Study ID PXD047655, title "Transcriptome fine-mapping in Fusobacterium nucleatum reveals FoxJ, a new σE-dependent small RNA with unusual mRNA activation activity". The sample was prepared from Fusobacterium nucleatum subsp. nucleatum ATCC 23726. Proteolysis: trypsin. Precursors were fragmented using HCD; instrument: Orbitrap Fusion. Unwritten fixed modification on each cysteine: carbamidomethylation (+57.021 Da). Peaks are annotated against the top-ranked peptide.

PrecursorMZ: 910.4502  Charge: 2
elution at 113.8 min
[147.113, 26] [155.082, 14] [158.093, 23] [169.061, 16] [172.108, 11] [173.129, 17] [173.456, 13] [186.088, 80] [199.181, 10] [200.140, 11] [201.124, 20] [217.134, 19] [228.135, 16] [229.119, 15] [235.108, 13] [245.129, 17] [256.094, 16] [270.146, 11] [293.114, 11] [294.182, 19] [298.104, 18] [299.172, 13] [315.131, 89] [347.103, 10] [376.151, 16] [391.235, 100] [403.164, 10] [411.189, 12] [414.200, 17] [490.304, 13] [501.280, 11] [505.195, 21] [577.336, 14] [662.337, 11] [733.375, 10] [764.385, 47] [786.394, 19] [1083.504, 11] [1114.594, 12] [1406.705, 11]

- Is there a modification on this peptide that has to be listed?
  Modifications to report: none.

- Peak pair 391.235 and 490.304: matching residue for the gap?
  The interval measures 99.069 and matches valine (V), residue mass 99.068.

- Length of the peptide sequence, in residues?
  Length: 16 residues.

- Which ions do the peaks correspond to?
  y1 +K (147.113), y2 +F (294.182), y3 +P (391.235), y4 +V (490.304), y5 +S (577.336), y10 (1114.594), y12 +YE (1406.705), b2 +NA (186.088), b3 +E (315.131), b4 +V (414.200), b2-NH3 (169.061), b3-NH3 (298.104), a2 (158.093), internal EV-CO (201.124), internal PF-CO (217.134), internal EV (229.119), internal FS (235.108), internal PF (245.129), internal YE (293.114)

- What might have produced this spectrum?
  - NAEVYEGFSFVSVPFK - almost certain